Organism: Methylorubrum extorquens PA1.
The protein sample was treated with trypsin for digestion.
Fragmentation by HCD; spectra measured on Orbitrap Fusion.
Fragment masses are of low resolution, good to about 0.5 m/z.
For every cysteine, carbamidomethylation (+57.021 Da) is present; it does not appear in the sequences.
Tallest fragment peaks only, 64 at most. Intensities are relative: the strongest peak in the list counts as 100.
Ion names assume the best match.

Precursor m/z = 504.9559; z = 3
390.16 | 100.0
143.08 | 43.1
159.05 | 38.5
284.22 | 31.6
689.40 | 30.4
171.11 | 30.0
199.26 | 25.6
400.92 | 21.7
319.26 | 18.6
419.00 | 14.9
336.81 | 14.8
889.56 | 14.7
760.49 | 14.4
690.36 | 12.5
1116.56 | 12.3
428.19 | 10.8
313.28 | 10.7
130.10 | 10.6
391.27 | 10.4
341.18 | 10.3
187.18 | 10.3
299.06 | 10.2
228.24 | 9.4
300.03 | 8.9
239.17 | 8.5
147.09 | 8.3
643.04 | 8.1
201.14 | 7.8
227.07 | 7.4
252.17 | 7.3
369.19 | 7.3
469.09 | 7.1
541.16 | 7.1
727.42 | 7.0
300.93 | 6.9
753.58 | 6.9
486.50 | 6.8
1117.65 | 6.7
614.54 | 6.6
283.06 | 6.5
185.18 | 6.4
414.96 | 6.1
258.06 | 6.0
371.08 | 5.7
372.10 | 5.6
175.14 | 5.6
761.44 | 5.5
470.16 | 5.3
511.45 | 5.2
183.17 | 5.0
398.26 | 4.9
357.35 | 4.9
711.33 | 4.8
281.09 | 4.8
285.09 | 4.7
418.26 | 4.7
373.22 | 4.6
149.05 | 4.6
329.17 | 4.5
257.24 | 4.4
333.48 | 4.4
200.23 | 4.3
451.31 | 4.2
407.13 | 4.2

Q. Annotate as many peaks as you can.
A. 319.26 = y3, 390.16 = y4, 252.17 = y5++, 689.40 = y6, 760.49 = y7, 889.56 = y8, 1116.56 = y11, 171.11 = b2, 284.22 = b3, 199.26 = b4++, 511.45 = b6, 753.58 = b8, 143.08 = a2, 159.05 = immonium W, 391.27 = y4 13C, 690.36 = y6 13C, 761.44 = y7 13C, 1117.65 = y11 13C

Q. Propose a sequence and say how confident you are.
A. AVLIGGIEAWLASRG [very high, 99%]

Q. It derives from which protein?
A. SufD family Fe-S cluster assembly protein (KEC54_22400, A0AAX3WF51), residues 426 to 440 (other genes whose proteins hold it: 2).